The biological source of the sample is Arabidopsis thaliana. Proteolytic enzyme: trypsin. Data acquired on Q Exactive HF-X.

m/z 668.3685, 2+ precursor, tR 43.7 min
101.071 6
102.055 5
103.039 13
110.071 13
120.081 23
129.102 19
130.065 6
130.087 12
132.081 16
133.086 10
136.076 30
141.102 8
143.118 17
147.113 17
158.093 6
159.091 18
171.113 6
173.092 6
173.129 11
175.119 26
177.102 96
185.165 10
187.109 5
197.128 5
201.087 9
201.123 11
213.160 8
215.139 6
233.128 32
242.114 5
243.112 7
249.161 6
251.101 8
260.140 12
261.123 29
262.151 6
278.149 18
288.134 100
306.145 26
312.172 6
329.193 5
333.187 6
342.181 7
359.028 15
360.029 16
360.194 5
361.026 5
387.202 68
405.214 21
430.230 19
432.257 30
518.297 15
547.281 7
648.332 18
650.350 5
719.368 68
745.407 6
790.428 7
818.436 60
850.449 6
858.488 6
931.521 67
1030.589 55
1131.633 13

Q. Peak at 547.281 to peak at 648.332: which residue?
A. Gap of 101.051 observed, consistent with residue mass 101.048 for threonine (T).

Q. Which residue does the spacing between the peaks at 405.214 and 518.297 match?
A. Observed difference: 113.083. Matching residue: leucine or isoleucine (L/I). Residue mass: 113.084.

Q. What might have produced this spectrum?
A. [Carbamidomethyl]-FTVLVATDVASR
Estimated confidence: fairly high, 85%
Lower-ranked matches: something else, very low, 15%

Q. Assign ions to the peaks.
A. 288.134 -> b2-H2O | 177.102 -> a1 | 387.202 -> b3-H2O | 719.368 -> y7 | 931.521 -> y9 | 818.436 -> y8 | 1030.589 -> y10 | 432.257 -> y4 | 306.145 -> b2 | 175.119 -> y1 | 120.081 -> F immonium | 405.214 -> b3 | 278.149 -> a2 | 648.332 -> y6 | 143.118 -> int. VA-CO | 518.297 -> b4 | 1131.633 -> y11 | 173.129 -> int. TV-CO | 201.123 -> int. TV | 185.165 -> int. VL-CO | 213.160 -> int. VL | 547.281 -> y5 | 171.113 -> int. VA | 262.151 -> y2 | 173.092 -> int. AT | 158.093 -> y1-NH3 | 333.187 -> y3

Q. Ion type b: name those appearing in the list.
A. b2, b3 and b4.

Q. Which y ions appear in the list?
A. y1, y2, y3, y4, y5, y6, y7, y8, y9, y10 and y11.